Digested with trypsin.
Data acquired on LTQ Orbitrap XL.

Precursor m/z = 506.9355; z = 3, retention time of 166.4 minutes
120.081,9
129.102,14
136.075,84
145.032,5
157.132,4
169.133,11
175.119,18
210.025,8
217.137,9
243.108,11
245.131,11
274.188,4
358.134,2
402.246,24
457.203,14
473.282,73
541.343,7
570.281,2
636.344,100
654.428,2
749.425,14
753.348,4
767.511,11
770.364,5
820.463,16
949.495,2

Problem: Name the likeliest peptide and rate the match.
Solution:
#1 VDNQIEALYAQVR [99%]

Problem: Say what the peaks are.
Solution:
175.12,y1
274.19,y2
402.25,y3
473.28,y4
636.34,y5
749.43,y6
820.46,y7
949.50,y8
457.20,b4
570.28,b5
770.36,b7
753.35,b7-NH3
243.11,int NQ
358.13,int DNQ
136.08,immonium Y

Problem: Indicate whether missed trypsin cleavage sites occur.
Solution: The peptide contains none.